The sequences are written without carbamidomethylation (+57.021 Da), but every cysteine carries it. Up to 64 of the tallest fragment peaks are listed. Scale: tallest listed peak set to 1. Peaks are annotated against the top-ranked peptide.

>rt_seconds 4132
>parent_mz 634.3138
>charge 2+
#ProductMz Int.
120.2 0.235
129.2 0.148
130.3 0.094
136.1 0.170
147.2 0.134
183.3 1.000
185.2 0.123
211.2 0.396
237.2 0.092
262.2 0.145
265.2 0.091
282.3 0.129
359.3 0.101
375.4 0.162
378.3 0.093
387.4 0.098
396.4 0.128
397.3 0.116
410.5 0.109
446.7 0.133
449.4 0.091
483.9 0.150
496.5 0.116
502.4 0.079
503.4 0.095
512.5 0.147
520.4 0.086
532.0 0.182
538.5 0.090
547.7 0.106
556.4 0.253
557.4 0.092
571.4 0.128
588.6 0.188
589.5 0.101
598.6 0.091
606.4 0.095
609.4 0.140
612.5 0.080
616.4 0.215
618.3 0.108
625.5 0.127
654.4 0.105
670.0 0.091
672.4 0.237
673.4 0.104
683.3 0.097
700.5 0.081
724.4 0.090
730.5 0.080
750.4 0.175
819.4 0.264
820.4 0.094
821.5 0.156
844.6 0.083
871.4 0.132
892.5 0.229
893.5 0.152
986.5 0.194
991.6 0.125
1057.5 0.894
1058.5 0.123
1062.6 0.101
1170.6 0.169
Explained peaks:
  147.2 y1 +K
  262.2 y2 +D
  375.4 y3 +I
  538.5 y4 +Y
  609.4 y5 +A
  724.4 y6 +D
  871.4 y7 +F
  986.5 y8 +D
  1057.5 y9 +A
  1170.6 y10 +I
  211.2 b2 +PI
  282.3 b3 +A
  397.3 b4 +D
  730.5 b7 +FDA
  129.2 y1-H2O
  183.3 a2
  520.4 y4-H2O or y9-H2O^2
  625.5 parent-H2O^2
  120.2 Imm-F
  136.1 Imm-Y
  1058.5 y9 13C
Candidate: PIADFDAYIDK
ID confidence: 0.99
Mods: none | Elemental formula: C59H86N12O19 | Calculated monoisotopic mass: 1266.6132 Da | Explained intensity: 47% | Cleavages seen: 10 of 10 | Neutral mass: 1266.613 Da | Residues the ladder does not order: none

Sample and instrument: Experimental condition: organism: Salmonella enterica serovar Typhimurium; material: cells; medium: M9CA medium with glucose. The proteins had been digested by trypsin. The mass spectrometer used for acquisition was Orbitrap Fusion Lumos. Expect fragment mass errors of up to 0.5 m/z.